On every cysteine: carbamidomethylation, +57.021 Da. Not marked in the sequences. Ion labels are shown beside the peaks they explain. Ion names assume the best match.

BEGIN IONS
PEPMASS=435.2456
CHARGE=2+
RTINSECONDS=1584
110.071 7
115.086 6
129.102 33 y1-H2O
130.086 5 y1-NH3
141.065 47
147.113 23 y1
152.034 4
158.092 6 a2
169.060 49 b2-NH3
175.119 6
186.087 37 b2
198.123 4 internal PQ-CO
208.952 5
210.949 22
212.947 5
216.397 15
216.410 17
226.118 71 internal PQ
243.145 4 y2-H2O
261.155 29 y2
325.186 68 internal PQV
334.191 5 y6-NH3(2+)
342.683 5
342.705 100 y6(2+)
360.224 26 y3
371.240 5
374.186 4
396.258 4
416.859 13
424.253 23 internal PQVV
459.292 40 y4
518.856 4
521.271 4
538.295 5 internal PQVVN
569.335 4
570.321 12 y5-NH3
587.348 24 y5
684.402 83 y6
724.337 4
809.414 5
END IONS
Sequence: ANPQVVNK, 99%
Modified residues: none | Calculated mass: 868.4767 Da | Mass error: -0.0 ppm | Matched intensity: 78% | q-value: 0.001 | Source protein: Aspartyl/glutamyl-tRNA(Asn/Gln) amidotransferase subunit B (gatB, B9LA32) | Protein positions: 460-467

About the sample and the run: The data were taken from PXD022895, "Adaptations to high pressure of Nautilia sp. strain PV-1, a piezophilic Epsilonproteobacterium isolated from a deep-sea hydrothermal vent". Taxon: Nautilia sp. PV-1. The peptides come from proteins digested with trypsin. Instrument = Q Exactive HF.